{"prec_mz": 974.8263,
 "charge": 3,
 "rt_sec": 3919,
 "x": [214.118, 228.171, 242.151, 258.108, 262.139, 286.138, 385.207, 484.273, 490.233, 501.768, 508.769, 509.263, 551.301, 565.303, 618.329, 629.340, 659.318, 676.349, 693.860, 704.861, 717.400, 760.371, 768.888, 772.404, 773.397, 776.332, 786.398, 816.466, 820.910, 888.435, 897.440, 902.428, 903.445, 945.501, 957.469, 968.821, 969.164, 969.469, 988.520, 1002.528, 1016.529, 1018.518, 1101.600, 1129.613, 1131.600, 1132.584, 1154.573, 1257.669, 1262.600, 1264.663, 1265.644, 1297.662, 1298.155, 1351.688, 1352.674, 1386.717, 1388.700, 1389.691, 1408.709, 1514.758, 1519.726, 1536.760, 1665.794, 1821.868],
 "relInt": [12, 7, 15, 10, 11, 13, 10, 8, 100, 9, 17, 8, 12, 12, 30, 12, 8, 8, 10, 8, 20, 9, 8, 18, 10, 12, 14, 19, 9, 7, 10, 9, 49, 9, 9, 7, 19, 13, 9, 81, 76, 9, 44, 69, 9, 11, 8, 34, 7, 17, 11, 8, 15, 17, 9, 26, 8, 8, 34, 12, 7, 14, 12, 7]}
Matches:
1. MLREELMLLQEQGSYVGEVVKPMDK	0.99
Elemental formula: C127H212N32O40S3 | Precursor error: -4.4 ppm | Bonds covered: 20 of 24 | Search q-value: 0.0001 | Protein: 26S proteasome regulatory subunit 8 (PSYICH_LOCUS6062, A0A9P0CSE3) | Location: 98-122 | Protein's organism: Psylliodes chrysocephalus | Observed mass: 2921.457 Da | Residues the ladder does not order: M1-E5
Peaks accounted for: y4+ at 490.233; y9+ at 1002.528; b8+ at 1016.529; b9+ at 1129.613; b7+ at 903.445; y10+ at 1101.600; y13+ at 1408.709; b10+ at 1257.669; y5+ at 618.329; b11+ at 1386.717; y6+ at 717.400; y7+ at 816.466; parent-NH3+++ at 969.164; b6+ at 772.404; y12+ at 1351.688; b8++ at 508.769; y11+ at 1264.663; int(LQ) at 242.151; b13++ at 786.398; y14+ at 1536.760; int(VGE) at 286.138; y15+ at 1665.794; y10++ at 551.301; b9++ at 565.303; b10++ at 629.340; b12+ at 1514.758; y20++ at 1132.584; y2+ at 262.139; b22++ at 1265.644; int(VGEV) at 385.207; int(QE) at 258.108; y16++ at 897.440; b11++ at 693.860; y9++ at 501.768; b14-H2O++ at 820.910; y8+ at 945.501; b15-H2O++ at 902.428; y14-NH3++ at 760.371; y14++ at 768.888; b5+ at 659.318; y13++ at 704.861; int(LLQE) at 484.273; y12++ at 676.349; b24++ at 1388.700; y16-H2O++ at 888.435; b15+ at 1821.868; y14-NH3+ at 1519.726; parent-H2O+++ at 968.821; int(VK) at 228.171

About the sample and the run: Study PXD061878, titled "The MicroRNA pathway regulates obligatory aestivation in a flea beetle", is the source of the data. Source species: Psylliodes chrysocephalus. Sample conditions: material: whole body, adult females (pool of 4). enzyme=trypsin. Acquired on Q Exactive with HCD.